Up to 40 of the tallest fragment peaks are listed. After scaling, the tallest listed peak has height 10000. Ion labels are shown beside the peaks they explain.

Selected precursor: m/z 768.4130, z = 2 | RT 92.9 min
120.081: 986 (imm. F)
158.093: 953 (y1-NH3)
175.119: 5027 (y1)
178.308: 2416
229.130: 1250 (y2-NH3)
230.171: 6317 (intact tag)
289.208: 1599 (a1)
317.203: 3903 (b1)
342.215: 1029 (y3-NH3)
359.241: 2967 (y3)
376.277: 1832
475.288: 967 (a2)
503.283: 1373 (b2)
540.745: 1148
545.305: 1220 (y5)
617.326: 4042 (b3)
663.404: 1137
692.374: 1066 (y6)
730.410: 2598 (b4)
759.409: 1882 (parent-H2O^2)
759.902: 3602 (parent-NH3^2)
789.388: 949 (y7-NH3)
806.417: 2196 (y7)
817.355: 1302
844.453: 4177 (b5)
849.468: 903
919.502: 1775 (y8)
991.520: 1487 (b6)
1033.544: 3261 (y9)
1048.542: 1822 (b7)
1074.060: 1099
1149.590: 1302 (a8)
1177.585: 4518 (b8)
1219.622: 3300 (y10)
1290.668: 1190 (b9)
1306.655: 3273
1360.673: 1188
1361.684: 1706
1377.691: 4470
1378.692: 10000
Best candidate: [TMT6plex]-SWNLNFGELAR
Confidence: near certain, 99%
Monoisotopic mass: 1534.8095 Da
Intensity explained: 69%
Precursor neutral mass: 1534.811 Da

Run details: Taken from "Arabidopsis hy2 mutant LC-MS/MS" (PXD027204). Taxonomy: Arabidopsis thaliana. Conditions of this sample: strain: Col-4; material: seedlings; genotype: wild type; medium: half-strength Murashige and Skoog, 1% sucrose, agar; fraction: 5. enzyme=trypsin. Acquisition details: instrument Orbitrap Fusion Lumos, fragmentation HCD.